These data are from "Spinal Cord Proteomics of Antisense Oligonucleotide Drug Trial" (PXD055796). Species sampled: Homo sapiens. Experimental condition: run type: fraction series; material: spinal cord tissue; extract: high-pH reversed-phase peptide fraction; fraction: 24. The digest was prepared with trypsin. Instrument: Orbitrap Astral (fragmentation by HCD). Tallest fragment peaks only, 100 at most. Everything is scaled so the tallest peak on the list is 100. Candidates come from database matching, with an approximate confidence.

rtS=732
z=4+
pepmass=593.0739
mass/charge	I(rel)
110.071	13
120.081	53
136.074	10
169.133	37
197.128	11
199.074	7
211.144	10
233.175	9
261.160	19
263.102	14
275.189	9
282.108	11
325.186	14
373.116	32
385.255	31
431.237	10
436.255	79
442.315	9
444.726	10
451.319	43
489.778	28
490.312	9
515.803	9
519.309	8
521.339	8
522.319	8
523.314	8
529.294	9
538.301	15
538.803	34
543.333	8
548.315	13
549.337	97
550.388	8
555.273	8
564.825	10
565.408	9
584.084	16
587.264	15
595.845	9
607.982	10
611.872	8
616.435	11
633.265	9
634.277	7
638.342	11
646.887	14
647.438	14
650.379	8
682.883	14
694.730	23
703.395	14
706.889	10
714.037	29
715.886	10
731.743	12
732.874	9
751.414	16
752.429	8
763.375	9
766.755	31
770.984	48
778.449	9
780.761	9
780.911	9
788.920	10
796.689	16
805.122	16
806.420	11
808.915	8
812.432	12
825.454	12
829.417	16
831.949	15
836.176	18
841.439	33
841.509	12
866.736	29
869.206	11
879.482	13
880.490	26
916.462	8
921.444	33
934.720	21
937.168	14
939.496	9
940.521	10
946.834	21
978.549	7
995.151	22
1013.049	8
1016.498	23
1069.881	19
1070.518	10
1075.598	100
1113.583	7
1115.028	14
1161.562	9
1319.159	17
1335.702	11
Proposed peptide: (+304.21)-MIPC(+57.02)DFLIPVQTQHPIR [99%]
Modified residues: a TMTpro tag on the N-terminus and carbamidomethylation on C4; Chemical formula: C101[13C]7H174N26[15N]2O27S2; Calculated monoisotopic mass: 2368.2720 Da; Error: -2.3 ppm; Protein match: Glucose-6-phosphate isomerase (GPI, P06744); Location: 401-417; Measured neutral mass: 2368.266 Da; Residues the ladder does not order: P3-C4, F6-I8, P15-R17
Ions assigned: imm(H) 110.071, imm(F) 120.081, PVQ internal 325.186, PC(+57.02)D internal 373.116, y3 385.255, y7-18(2+) 431.237, b1 436.255, y8(2+) 489.778, a2 521.339, y4 522.319, y9-18(2+) 529.294, y9(2+) 538.301, b2 549.337, PC(+57.02)DFL internal 633.265, y5 650.379, y6 751.414, b4 806.420, y7 879.482, b5 921.444, y8 978.549, y9 1075.598